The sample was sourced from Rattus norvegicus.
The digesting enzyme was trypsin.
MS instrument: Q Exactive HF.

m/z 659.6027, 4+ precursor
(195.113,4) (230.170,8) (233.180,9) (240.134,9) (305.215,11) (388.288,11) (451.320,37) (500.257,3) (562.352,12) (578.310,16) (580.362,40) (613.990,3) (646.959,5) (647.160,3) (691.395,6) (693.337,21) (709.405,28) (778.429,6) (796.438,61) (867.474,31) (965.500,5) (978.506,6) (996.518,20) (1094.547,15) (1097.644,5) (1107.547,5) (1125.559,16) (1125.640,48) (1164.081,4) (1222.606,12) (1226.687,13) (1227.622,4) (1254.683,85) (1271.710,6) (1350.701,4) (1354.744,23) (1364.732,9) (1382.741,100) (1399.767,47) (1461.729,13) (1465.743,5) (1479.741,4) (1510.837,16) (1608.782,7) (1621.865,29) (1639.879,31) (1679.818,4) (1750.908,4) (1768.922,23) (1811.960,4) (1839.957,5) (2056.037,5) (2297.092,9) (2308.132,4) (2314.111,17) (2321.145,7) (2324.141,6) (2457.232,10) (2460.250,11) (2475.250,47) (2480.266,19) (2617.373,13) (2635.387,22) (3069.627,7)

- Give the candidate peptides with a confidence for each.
  GTDDK[TMTpro]EQK[TMTpro]EEASEEK[TMTpro]
How sure: 0.99
Other contenders: n/a

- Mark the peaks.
  y1 451.320
y2 580.362
y3 709.405
y4 796.438
y5 867.474
y6 996.518
y7 1125.559
b8 1510.837
b9 1639.879
b10 1768.922
b11 1839.957
b11^3 613.990
b13 2056.037
y2-H2O 562.352
y3-H2O 691.395
y4-H2O 778.429
y6-H2O 978.506
y7-H2O 1107.547
b9-H2O 1621.865
b10-H2O 1750.908
a11 1811.960
precursor 2635.387
tag ion 305.215

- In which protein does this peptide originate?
  Microtubule-associated protein 1A (Map1a, P34926), residues 1493 to 1507; it is shared, with other genes numbering 1.

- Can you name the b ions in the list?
  b8, b9, b10, b11 and b13.

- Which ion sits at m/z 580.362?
  Peak at m/z 580.362, assigned y2: the last 2 residues (EK), charge 1+.